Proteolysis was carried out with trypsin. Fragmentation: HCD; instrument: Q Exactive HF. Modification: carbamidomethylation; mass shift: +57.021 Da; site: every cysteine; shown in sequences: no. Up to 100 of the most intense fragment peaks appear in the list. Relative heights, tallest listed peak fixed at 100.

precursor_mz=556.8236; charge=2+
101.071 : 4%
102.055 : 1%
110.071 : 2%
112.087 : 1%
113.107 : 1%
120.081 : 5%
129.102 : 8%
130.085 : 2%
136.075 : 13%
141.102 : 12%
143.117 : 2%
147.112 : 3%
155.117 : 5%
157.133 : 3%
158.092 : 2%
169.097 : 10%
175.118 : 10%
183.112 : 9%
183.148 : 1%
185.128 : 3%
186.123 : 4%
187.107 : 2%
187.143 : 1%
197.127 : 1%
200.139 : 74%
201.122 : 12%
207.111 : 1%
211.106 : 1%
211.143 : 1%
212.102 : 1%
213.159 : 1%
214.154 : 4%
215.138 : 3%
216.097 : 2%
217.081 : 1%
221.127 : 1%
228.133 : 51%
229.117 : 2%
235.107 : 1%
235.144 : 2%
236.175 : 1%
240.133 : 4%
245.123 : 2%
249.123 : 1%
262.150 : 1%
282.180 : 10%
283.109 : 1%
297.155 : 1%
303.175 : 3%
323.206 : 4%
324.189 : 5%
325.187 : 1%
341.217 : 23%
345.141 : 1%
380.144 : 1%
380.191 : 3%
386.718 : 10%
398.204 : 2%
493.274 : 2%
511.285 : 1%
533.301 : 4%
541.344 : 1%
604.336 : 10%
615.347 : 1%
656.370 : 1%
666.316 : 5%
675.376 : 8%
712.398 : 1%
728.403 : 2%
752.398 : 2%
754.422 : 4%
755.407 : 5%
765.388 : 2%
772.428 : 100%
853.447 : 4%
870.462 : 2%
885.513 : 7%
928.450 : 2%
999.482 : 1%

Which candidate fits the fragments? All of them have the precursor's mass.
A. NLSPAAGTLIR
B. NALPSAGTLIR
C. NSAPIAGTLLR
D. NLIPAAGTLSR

Pick D, NLIPAAGTLSR.

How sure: 99%
Fragment assignments:
- 112.087: imm(R-NH3)
- 141.102: int(PA-CO)
- 158.092: y1-NH3
- 169.097: int(PA)
- 175.118: y1
- 183.112: int(LS-H2O)
- 183.148: int(IP-CO)
- 187.143: int(TL-CO)
- 197.127: int(TL-H2O)
- 200.139: a2
- 201.122: int(LS)
- 211.106: b2-NH3
- 211.143: int(IP)
- 215.138: int(TL)
- 228.133: b2
- 240.133: int(PAA)
- 245.123: y2-NH3
- 262.150: y2
- 282.180: int(IPA)
- 297.155: int(PAAG)
- 323.206: b3-H2O
- 324.189: b3-NH3
- 341.217: b3
- 386.718: y8^2
- 398.204: int(PAAGT)
- 511.285: int(PAAGTL)
- 533.301: y5
- 604.336: y6
- 675.376: y7
- 754.422: y8-H2O
- 755.407: y8-NH3
- 772.428: y8
- 885.513: y9